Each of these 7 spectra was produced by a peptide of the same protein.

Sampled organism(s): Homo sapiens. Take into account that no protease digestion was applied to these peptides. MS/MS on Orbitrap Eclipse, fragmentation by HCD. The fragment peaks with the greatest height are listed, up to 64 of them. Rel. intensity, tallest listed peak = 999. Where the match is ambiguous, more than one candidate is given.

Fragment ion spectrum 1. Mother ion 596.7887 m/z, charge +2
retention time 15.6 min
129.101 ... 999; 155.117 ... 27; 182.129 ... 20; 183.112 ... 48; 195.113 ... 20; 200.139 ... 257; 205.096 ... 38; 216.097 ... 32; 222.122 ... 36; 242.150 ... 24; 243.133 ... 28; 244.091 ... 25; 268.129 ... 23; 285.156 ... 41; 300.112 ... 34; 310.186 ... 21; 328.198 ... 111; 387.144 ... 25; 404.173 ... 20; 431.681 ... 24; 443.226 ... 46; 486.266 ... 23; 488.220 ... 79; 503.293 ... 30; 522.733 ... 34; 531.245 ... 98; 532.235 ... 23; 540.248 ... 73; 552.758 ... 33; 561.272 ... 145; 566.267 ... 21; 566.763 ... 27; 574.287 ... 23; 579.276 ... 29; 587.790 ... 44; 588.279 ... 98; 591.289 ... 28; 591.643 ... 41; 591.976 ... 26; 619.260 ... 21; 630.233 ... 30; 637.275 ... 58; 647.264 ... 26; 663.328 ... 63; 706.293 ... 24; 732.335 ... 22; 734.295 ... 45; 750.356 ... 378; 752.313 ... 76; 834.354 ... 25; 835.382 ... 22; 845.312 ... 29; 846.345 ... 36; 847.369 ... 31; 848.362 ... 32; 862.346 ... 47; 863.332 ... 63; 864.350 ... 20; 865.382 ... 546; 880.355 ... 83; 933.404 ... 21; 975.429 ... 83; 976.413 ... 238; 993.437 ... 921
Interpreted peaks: 503.293: y4+; 663.328: y5+ +C[Carbamidomethyl]; 750.356: y6+ +S; 865.382: y7+ +D; 993.437: y8+ +Q; 561.272: y9++ +K; 200.139: b2+ +AK; 328.198: b3+ +Q; 443.226: b4+ +D; 531.245: b9++; 242.150: y2-H2O+; 243.133: y2-NH3+; 486.266: y4-NH3+; 732.335: y6-H2O+; 847.369: y7-H2O+; 848.362: y7-NH3+; 975.429: y8-H2O+; 976.413: y8-NH3+; 488.220: y8-H2O++; 552.758: y9-NH3++; 182.129: b2-H2O+; 183.112: b2-NH3+; 310.186: b3-H2O+; 522.733: b9-NH3++; 587.790: precursor-H2O++; 588.279: precursor-NH3++; 216.097: int SQ; 244.091: int QD; 404.173: int SC[Carbamidomethyl]R
Sequences that fit:
1. AKQDSC[Carbamidomethyl]RSQL	99%

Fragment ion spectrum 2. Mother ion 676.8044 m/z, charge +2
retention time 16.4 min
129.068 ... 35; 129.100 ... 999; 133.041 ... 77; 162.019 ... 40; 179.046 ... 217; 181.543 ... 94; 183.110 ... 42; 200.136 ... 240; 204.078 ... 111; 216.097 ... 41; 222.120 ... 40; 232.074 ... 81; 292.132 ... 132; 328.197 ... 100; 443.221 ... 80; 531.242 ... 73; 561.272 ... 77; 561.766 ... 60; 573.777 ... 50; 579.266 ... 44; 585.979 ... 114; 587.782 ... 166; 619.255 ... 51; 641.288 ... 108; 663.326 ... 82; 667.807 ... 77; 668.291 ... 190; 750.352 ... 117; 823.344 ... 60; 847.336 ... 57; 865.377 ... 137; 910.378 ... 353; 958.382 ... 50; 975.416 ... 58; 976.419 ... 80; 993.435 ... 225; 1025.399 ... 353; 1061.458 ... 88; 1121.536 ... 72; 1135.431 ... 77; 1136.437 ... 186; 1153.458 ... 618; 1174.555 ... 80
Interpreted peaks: 179.046: y1+ +C[Carbamidomethyl]; 292.132: y2+ +L; 663.326: y5+ +RSQ; 823.344: y6+ +C[Carbamidomethyl]; 910.378: y7+ +S; 1025.399: y8+ +D; 1153.458: y9+ +Q; 641.288: y10++ +K; 200.136: b2+ +AK; 328.197: b3+ +Q; 443.221: b4+ +D; 1061.458: b9+; 531.242: b9++; 1174.555: b10+ +L; 587.782: b10++; 1135.431: y9-H2O+; 1136.437: y9-NH3+; 183.110: b2-NH3+; 579.266: b10-NH3++; 667.807: precursor-H2O++; 668.291: precursor-NH3++; 216.097: int SQ; 133.041: imm C(cam)
Sequences that fit:
1. AKQDSC[Carbamidomethyl]RSQLC[Carbamidomethyl]	99%

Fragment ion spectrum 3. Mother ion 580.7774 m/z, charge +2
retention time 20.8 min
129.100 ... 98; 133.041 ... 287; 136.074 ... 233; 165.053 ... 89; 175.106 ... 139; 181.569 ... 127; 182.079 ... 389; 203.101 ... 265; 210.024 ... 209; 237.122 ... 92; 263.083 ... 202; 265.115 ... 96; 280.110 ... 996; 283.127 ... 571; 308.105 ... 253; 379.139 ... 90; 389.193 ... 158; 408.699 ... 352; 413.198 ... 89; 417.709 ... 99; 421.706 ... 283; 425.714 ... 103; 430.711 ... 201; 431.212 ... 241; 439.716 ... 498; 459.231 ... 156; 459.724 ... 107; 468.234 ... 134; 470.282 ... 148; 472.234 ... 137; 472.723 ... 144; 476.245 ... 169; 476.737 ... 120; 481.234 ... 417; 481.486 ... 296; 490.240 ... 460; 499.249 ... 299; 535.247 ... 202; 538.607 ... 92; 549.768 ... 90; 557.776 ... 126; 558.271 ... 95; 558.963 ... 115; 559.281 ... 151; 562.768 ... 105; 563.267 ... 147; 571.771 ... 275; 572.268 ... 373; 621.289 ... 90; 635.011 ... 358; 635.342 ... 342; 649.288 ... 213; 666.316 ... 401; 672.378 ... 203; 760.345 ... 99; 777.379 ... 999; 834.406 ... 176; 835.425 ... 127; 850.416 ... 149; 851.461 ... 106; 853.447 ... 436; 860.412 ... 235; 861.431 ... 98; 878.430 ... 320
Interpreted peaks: 182.079: y1+ +Y; 283.127: y2+ +T; 853.447: y7+; 308.105: b2+ +C[Carbamidomethyl]F; 379.139: b3+ +A; 535.247: b4+ +R; 649.288: b5+ +N; 777.379: b6+ +K; 389.193: b6++; 878.430: b7+ +T; 439.716: b7++; 490.240: b8++ +T; 265.115: y2-H2O+; 760.345: b6-NH3+; 860.412: b7-H2O+; 430.711: b7-H2O++; 481.234: b8-H2O++; 133.041: a1+; 280.110: a2+; 621.289: a5+; 571.771: precursor-H2O++; 572.268: precursor-NH3++; 175.106: int TT-CO; 203.101: int TT; 470.282: int ARNK; 136.074: imm Y
Sequences that fit:
1. C[Carbamidomethyl]FARNKTTY	99%

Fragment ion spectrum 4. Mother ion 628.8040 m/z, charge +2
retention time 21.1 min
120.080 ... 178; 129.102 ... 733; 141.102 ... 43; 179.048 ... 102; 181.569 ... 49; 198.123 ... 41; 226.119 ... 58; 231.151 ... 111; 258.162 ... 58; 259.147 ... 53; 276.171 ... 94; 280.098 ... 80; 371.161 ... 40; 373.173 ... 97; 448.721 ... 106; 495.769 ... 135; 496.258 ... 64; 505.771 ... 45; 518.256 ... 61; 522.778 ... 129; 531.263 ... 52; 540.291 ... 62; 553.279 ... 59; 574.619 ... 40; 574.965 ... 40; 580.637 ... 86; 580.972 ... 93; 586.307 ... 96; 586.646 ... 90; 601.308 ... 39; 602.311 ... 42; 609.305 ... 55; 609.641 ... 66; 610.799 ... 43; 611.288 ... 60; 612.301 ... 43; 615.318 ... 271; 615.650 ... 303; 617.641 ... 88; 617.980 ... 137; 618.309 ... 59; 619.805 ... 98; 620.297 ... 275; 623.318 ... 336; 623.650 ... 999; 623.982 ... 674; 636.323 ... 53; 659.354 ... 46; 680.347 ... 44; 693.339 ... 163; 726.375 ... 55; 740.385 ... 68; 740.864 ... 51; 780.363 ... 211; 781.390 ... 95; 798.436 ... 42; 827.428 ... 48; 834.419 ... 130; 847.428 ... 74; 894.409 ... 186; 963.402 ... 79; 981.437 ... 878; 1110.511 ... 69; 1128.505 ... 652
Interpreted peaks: 179.048: y1+ +C[Carbamidomethyl]; 280.098: y2+ +T; 636.323: y5+ +SRI; 693.339: y6+ +G; 780.363: y7+ +S; 894.409: y8+ +N; 981.437: y9+ +S; 1128.505: y10+ +F; 276.171: b2+ +KF; 531.263: y4-H2O+; 618.309: y5-H2O+; 1110.511: y10-H2O+; 258.162: b2-H2O+; 259.147: b2-NH3+; 619.805: precursor-H2O++; 620.297: precursor-NH3++; 120.080: imm F
Sequences that fit:
1. KFSNSGSRITC[Carbamidomethyl]	99%

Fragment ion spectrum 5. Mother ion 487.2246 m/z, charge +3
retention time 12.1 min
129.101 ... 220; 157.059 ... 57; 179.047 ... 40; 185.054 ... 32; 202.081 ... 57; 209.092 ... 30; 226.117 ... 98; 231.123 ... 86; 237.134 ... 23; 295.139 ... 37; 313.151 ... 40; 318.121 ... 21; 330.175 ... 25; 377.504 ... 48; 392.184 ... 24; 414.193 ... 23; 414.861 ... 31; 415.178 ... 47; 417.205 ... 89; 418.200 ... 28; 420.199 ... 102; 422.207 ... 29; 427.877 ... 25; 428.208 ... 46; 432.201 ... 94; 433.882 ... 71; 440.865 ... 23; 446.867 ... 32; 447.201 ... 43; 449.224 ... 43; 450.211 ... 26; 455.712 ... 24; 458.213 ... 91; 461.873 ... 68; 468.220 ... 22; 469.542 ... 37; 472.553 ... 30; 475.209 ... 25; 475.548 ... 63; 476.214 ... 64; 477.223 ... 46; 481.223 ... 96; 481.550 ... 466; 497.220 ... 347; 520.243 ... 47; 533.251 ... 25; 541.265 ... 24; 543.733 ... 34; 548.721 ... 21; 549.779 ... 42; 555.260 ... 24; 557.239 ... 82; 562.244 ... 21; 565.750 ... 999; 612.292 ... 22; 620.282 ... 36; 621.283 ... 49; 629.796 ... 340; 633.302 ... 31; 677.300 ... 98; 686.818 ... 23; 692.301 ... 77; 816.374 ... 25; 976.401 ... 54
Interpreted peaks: 179.047: y1+ +C[Carbamidomethyl]; 432.201: y3+ +PR; 533.251: y4+ +T; 620.282: y5+ +S; 677.300: y6+ +G; 417.205: y7++ +R; 497.220: y8++ +C[Carbamidomethyl]; 565.750: y9++ +H; 377.504: y9+++; 629.796: y10++ +K; 420.199: y10+++; 686.818: y11++ +N; 458.213: y11+++; 202.081: b2+ +SN; 330.175: b3+ +K; 392.184: b6++ +HC[Carbamidomethyl]R; 318.121: y2-NH3+; 414.193: y3-H2O+; 415.178: y3-NH3+; 816.374: y7-NH3+; 976.401: y8-NH3+; 557.239: y9-NH3++; 621.283: y10-NH3++; 185.054: b2-NH3+; 313.151: b3-NH3+; 449.224: b4-H2O+; 450.211: b4-NH3+; 481.223: precursor-H2O+++; 481.550: precursor-NH3+++
Sequences that fit:
1. SNKHC[Carbamidomethyl]RGSTPRC[Carbamidomethyl]	99%

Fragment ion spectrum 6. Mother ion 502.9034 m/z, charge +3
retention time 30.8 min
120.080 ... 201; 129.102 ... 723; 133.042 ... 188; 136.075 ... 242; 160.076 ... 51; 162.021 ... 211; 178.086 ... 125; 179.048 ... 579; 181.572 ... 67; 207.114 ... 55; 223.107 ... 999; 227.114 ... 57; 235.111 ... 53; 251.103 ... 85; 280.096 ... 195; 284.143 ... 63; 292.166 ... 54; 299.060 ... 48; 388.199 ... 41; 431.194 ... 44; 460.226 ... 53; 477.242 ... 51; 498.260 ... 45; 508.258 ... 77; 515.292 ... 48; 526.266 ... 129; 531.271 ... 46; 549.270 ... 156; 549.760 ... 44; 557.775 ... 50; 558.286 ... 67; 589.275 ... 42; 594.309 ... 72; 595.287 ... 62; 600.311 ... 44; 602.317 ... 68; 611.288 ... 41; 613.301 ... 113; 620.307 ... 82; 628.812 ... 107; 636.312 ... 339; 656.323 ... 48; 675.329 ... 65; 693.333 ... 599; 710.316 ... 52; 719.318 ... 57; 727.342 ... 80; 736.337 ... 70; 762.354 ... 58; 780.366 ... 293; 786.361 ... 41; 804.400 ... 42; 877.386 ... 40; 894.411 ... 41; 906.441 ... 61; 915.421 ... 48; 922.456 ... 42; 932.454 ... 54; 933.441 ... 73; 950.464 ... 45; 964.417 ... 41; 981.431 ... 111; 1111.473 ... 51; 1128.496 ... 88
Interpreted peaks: 179.048: y1+ +C[Carbamidomethyl]; 280.096: y2+ +T; 636.312: y5+ +SRI; 693.333: y6+ +G; 780.366: y7+ +S; 894.411: y8+ +N; 981.431: y9+ +S; 1128.496: y10+ +F; 628.812: y11++ +K; 251.103: b2+ +SY; 526.266: b4+ +KF; 613.301: b5+ +S; 727.342: b6+ +N; 557.775: b10++; 531.271: y4-H2O+; 675.329: y6-H2O+; 762.354: y7-H2O+; 877.386: y8-NH3+; 964.417: y9-NH3+; 1111.473: y10-NH3+; 508.258: b4-H2O+; 595.287: b5-H2O+; 710.316: b6-NH3+; 656.323: b12-NH3++; 223.107: a2+; 292.166: int YK; 477.242: int KFSN; 120.080: imm F; 133.042: imm C(cam); 136.075: imm Y
Sequences that fit:
1. SYKFSNSGSRITC[Carbamidomethyl]	99%

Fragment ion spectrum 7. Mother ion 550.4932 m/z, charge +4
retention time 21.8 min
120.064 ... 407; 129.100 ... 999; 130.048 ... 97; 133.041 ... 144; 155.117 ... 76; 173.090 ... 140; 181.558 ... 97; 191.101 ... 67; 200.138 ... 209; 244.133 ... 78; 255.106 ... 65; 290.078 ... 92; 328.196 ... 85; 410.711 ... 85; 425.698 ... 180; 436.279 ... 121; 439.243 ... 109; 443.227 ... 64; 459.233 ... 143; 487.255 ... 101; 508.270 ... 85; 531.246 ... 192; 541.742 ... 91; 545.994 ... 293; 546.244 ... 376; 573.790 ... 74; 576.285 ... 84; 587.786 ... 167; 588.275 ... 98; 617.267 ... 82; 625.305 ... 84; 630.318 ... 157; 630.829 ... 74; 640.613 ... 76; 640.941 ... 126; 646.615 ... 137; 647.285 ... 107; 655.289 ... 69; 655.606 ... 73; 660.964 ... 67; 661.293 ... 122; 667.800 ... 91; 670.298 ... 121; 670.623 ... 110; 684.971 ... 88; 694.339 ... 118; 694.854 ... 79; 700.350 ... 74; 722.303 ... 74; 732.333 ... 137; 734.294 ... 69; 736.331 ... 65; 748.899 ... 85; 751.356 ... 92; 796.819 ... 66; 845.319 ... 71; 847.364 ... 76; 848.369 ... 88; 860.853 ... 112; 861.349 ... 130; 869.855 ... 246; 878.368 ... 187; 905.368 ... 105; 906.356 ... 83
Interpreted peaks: 120.064: y1+ +T; 191.101: y2+ +A; 736.331: y7+; 200.138: b2+ +AK; 328.196: b3+ +Q; 443.227: b4+ +D; 531.246: b9++; 587.786: b10++ +L; 667.800: b11++ +C[Carbamidomethyl]; 732.333: b12++ +E; 869.855: b14++ +C[Carbamidomethyl]D; 646.615: b16+++ +KA; 670.298: b17+++ +A; 173.090: y2-H2O+; 244.133: y3-H2O+; 847.364: y8-H2O+; 860.853: b14-H2O++; 861.349: b14-NH3++; 545.994: precursor-H2O++++; 546.244: precursor-NH3++++
Sequences that fit:
1. AKQDSC[Carbamidomethyl]RSQLC[Carbamidomethyl]EC[Carbamidomethyl]DKAAAT	99%

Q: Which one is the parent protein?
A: Phospholipase A2, membrane associated (PLA2G2A, P14555).

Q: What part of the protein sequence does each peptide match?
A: SYKFSNSGSRITC (85-97), KFSNSGSRITC (87-97), AKQDSCRSQL (98-107), AKQDSCRSQLC (98-108), AKQDSCRSQLCECDKAAAT (98-116), CFARNKTTY (117-125), SNKHCRGSTPRC (133-144).

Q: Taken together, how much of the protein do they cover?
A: covered=53; length=144 residues; coverage=37%